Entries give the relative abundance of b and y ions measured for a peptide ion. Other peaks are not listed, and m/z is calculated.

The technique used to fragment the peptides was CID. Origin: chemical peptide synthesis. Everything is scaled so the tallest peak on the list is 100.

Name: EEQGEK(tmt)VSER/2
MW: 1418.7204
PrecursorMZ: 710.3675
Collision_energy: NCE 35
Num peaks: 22
259.09 1 b2
304.16 3 y2
387.15 1 b3
391.19 9 y3
424.26 40 y5++
444.17 2 b4
465.74 2 b6++
488.78 7 y6++
490.26 10 y4
515.27 3 b7++
517.30 15 y7++
573.22 40 b5
581.32 84 y8++
623.31 6 b9++
645.85 100 y9++
847.52 6 y5
930.47 12 b6
976.56 6 y6
1029.54 14 b7
1033.58 9 y7
1116.57 10 b8
1245.62 32 b9

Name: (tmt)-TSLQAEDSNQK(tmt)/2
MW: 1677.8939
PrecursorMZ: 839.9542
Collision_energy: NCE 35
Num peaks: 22
331.22 9 b1
376.28 12 y1
418.25 14 b2
504.33 9 y2
531.33 16 b3
618.38 7 y3
631.33 5 y9++
659.39 35 b4
674.85 1 y10++
705.41 100 y4
730.43 19 b5
820.44 24 y5
859.47 19 b6
949.48 18 y6
974.50 85 b7
1020.52 33 y7
1061.53 4 b8
1148.57 12 y8
1175.57 7 b9
1261.66 8 y9
1303.63 8 b10
1348.69 15 y10

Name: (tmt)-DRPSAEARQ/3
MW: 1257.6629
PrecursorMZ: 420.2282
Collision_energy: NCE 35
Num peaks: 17
147.08 3 y1
251.15 60 b2++
299.68 6 b3++
303.18 3 y2
343.20 9 b4++
345.20 23 b1
374.21 69 y3
379.69 20 y7++
443.24 100 b6++
457.74 34 y8++
478.75 43 b7++
501.30 11 b2
503.26 34 y4
556.80 11 b8++
574.29 26 y5
661.33 11 y6
758.38 26 y7

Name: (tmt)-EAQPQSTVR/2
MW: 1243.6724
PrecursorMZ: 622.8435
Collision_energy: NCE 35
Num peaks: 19
175.12 1 y1
274.19 3 y2
295.67 2 y5++
359.21 22 b1
375.24 3 y3
408.22 1 y7++
430.25 16 b2
443.74 1 y8++
462.27 5 y4
558.31 73 b3
590.33 100 y5
655.36 2 b4
687.38 41 y6
783.42 14 b5
815.44 10 y7
870.45 7 b6
886.47 35 y8
971.50 10 b7
1070.57 17 b8

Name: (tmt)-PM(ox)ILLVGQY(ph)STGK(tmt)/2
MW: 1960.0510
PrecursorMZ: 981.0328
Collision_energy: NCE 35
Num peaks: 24
376.28 15 y1
433.30 11 y2
474.26 6 b2
534.34 6 y3
587.34 12 b3
621.38 9 y4
687.87 1 y10++
700.43 28 b4
813.51 31 b5
864.41 12 y5
912.58 59 b6
969.60 6 b7
992.47 1 y6
1049.49 100 y7
1097.66 4 b8
1148.56 38 y8
1261.64 33 y9
1340.69 3 b9
1374.72 19 y10
1427.72 2 b10
1487.81 6 y11
1528.77 2 b11
1585.79 7 b12
1634.84 2 y12

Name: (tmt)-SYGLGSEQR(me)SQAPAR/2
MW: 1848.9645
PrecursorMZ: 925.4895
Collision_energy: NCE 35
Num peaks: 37
317.20 29 b1
343.21 22 y3
414.25 23 y4
464.26 12 y8++
480.27 45 b2
528.78 4 y9++
537.29 77 b3
542.30 19 y5
572.30 4 y10++
600.81 15 y11++
611.32 12 b9++
629.34 60 y6
650.37 98 b4
654.84 5 b10++
657.35 18 y12++
685.86 97 y13++
707.39 63 b5
718.87 45 b11++
754.39 72 b12++
767.39 48 y14++
794.42 100 b6
799.45 15 y7
802.92 39 b13++
838.43 100 b14++
927.51 5 y8
1051.53 38 b8
1056.55 8 y9
1143.59 10 y10
1200.61 24 y11
1221.64 32 b9
1308.67 14 b10
1313.69 4 y12
1370.71 5 y13
1436.73 20 b11
1507.77 58 b12
1604.82 7 b13
1675.86 66 b14

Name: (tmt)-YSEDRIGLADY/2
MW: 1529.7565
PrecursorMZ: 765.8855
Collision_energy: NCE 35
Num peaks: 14
393.23 3 b1
440.72 3 b5++
480.27 2 b2
525.77 1 b7++
582.32 4 b8++
609.31 8 b3
617.84 7 b9++
675.35 100 b10++
724.34 18 b4
807.44 14 y7
880.44 1 b5
922.46 6 y8
1051.51 1 y9
1138.54 4 y10

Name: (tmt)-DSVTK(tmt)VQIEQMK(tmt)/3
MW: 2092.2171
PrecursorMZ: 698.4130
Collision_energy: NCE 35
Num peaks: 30
345.20 22 b1
376.28 30 y1
432.23 11 b2
495.31 58 b5++
503.28 7 y6++
507.32 29 y2
531.30 25 b3
544.84 34 b6++
552.82 1 y7++
608.87 100 b7++
632.35 9 b4
635.37 41 y3
665.41 33 b8++
729.93 50 b9++
731.45 14 y8++
764.42 54 y4
781.97 19 y9++
793.96 36 b10++
831.50 21 y10++
859.48 14 b11++
875.02 35 y11++
877.50 41 y5
989.60 9 b5
1005.56 27 y6
1088.67 6 b6
1104.63 13 y7
1216.73 4 b7
1329.81 3 b8
1458.86 3 b9
1562.93 1 y9

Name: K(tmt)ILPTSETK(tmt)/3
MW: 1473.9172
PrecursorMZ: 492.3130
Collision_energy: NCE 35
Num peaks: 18
292.72 5 b3++
341.25 5 b4++
347.20 3 y4++
376.28 44 y1
391.77 10 b5++
435.29 17 b6++
446.25 80 y6++
471.35 29 b2
477.32 75 y2
499.81 64 b7++
502.79 10 y7++
550.33 63 b8++
559.34 2 y8++
584.43 100 b3
606.37 15 y3
693.40 5 y4
782.53 5 b5
891.50 2 y6